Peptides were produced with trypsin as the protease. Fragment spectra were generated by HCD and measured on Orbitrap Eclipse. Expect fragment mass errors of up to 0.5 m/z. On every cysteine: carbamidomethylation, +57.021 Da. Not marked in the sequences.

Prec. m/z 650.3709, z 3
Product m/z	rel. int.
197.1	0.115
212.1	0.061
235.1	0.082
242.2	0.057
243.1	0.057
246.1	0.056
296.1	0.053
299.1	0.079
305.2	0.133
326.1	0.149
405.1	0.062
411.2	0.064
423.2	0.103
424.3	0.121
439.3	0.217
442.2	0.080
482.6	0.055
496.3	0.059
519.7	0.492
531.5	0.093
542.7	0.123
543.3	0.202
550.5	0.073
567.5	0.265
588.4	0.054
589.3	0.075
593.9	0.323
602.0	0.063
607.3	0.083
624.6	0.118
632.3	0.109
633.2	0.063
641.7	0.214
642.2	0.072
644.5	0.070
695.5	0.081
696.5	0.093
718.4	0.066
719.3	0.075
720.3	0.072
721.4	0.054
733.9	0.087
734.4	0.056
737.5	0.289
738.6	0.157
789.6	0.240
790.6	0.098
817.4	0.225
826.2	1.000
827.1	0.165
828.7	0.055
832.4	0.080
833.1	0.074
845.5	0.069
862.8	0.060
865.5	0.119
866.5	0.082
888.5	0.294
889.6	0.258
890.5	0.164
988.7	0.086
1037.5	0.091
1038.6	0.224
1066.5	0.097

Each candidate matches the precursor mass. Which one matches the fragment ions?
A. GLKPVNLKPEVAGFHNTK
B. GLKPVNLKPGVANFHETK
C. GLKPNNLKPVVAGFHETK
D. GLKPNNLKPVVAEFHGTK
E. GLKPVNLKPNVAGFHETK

Option D.

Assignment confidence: confident
Peaks accounted for: 826.2 y15++ | 593.9 y16+++ | 888.5 y8 | 737.5 b7 | 738.6 b7 M+1 | 305.2 y3 | 542.7 y10++ | 424.3 y4-H2O or b8-H2O++ | 865.5 b8 | 1066.5 y10-H2O | 531.5 b10++ | 866.5 b8 M+1 | 442.2 y4 | 299.1 b3 | 589.3 y5 | 718.4 y6